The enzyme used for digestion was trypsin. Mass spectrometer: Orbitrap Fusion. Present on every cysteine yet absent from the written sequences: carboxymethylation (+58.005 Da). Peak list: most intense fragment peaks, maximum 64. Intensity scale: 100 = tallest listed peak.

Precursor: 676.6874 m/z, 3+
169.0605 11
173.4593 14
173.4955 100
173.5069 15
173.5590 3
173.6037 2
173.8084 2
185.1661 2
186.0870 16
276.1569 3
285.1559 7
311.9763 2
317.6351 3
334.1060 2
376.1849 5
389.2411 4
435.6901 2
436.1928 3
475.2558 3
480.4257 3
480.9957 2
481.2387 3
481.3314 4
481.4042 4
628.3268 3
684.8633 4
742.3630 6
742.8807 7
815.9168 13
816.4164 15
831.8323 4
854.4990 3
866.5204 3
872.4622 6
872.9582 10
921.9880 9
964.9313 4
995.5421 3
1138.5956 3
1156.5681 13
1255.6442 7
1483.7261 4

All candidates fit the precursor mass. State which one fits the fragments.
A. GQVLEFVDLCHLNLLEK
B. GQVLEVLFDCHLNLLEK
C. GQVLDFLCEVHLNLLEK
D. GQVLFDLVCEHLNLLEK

Answer: D

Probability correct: 99%
What each peak is: 169.06 (b2-NH3) | 186.09 (b2) | 276.16 (y2) | 285.16 (b3) | 376.18 (int LFD) | 389.24 (y3) | 475.26 (int VLFD) | 628.33 (y10²⁺) | 684.86 (y11²⁺) | 742.36 (y12²⁺) | 815.92 (y13²⁺) | 816.42 (y13²⁺ 13C) | 866.52 (y7) | 872.46 (y14²⁺) | 872.96 (y14²⁺ 13C) | 921.99 (y15²⁺) | 995.54 (y8) | 1156.57 (y9) | 1255.64 (y10) | 1483.73 (y12)